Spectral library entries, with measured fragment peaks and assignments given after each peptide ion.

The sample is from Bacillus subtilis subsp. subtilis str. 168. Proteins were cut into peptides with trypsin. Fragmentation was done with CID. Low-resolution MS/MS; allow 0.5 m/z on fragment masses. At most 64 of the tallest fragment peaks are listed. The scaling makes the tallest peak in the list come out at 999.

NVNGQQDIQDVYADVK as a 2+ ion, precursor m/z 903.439
283.07 118
311.13 134 b3-NH3
407.07 207
452.19 319
497.17 699
506.29 240
513.23 139 b5
593.31 261
595.39 469 y5
632.39 239
635.37 158
636.46 196
644.44 138
660.40 587
673.47 118
703.02 127
711.81 279
763.54 156
773.50 187
779.47 169
781.47 159
789.32 131
790.52 119
796.80 336 y14++
797.56 151
798.46 314
809.50 209 y7
819.08 497
841.57 161
844.49 122
846.28 137
850.79 260
857.67 165
859.46 152
862.61 184
869.54 135 b8
871.23 127
872.34 210
879.74 126
880.67 354
881.48 284
885.29 752
885.90 401
886.65 324
894.17 613 parent-H2O++
927.38 638
937.46 290 y8
1009.67 152
1026.58 573
1050.55 131 y9
1163.67 999
1165.73 196 y10
1194.63 150 b11-NH3
1203.53 118
1211.66 233 b11
1234.72 486
1293.78 211 y11
1301.66 208
1335.75 385
1357.12 134
1422.73 422
1531.89 192
1560.70 133 b14
1593.00 163 y14
Confidence: confident

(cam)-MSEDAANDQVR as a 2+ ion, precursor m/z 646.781
258.11 64 b2-H2O
274.25 96 y2
276.00 105 b2
288.19 186
342.27 65
360.23 70
387.15 85 b3-H2O
401.20 66
402.40 145 y3
403.25 88
405.17 69 b3
428.13 67
472.43 72
484.18 64
485.39 81
511.27 157
516.74 71
517.40 243 y4
520.18 282 b4
528.25 90
529.25 186
530.30 99
544.29 78
546.26 82
557.43 108
573.23 68 b5-H2O
574.39 139
582.34 83
583.24 76
585.46 153
587.33 126
591.27 463 b5
594.30 999
601.18 148
602.34 196
603.40 242
608.71 71
610.39 117
611.38 64
614.28 64 y5-NH3
615.52 372
620.66 102
624.47 219
627.65 76
628.40 944
629.39 740
630.43 198
631.32 439 y5
637.66 915 parent-H2O++
638.40 263
662.30 164 b6
702.38 771 y6
703.46 65 y6 M+1
773.46 351 y7
776.40 82 b7
888.44 478 y8
891.42 101 b8
1017.50 624 y9
1018.64 112 y9 M+1
1019.51 68
1047.53 73
1104.61 240 y10
1114.45 81
1118.48 208 b10
Confidence: fairly confident
Runners-up: M(cam)SEDAANDQVR | doubtful

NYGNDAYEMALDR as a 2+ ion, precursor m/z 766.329
250.12 139 a2
278.15 132 b2
290.10 60 y2
403.29 134 y3
474.25 356 y4
546.46 50
547.21 116 b5-NH3
564.29 156 b5
583.38 77
600.28 47
601.23 112
605.30 377 y5
618.15 345
627.79 71 y11++
635.39 51 b6
644.77 46
650.27 46
651.31 44
659.19 47
691.81 68
700.71 114
709.29 288 y12++
714.11 109
716.40 71 y6-H2O
721.52 65
722.42 46
725.84 48
729.40 63
730.44 50
731.30 159
734.39 601 y6
736.27 69
739.70 55
740.40 140
743.82 75
744.71 99
747.56 78
748.53 433
749.42 243
756.76 199
757.54 491 parent-H2O++
781.36 176 b7-NH3
803.44 60
893.49 48
897.46 652 y7
909.60 52
910.41 141 b8-NH3
932.31 60
968.52 360 y8
1017.68 101
1041.46 93 b9-NH3
1058.34 94 b9
1083.57 310 y9
1112.50 72 b10-NH3
1129.55 103 b10
1130.76 59
1197.60 289 y10
1225.60 70 b11-NH3
1236.73 53 y11-H2O
1237.55 69 y11-NH3
1242.63 52 b11
1254.60 999 y11
1259.67 50
1427.75 55
Confidence: confident

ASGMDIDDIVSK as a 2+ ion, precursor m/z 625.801
271.15 65
326.24 112
333.29 58 y3
411.49 56
439.41 56
444.25 50 b5-H2O
460.33 55
462.01 131 b5
496.33 71
509.90 53
518.52 95 y9++
519.53 184
525.48 117
526.47 51
529.54 95
537.73 52
546.61 68
553.35 54
557.20 52 b6-H2O
559.08 88
560.51 94
561.40 148 y5
568.64 67
575.33 98 b6
590.38 110 y11++
594.51 112
595.41 100
600.72 58
603.23 105
604.09 153
607.51 350
608.42 139
610.62 88
613.57 74
616.69 999 parent-H2O++
617.41 85
661.44 62
676.42 304 y6
697.06 119
753.53 97
754.37 147
759.82 62
760.55 78
762.72 57
787.39 52 b8-H2O
789.45 258 y7
794.46 76
803.40 101
811.46 323
812.51 118
817.34 127
846.37 54
858.59 56
859.56 69
900.57 50 b9-H2O
904.58 452 y8
924.52 106
973.67 53
1017.48 136 b10
1035.66 56 y9
1037.71 75
1038.62 49
1076.76 50
1092.70 196 y10
Confidence: confident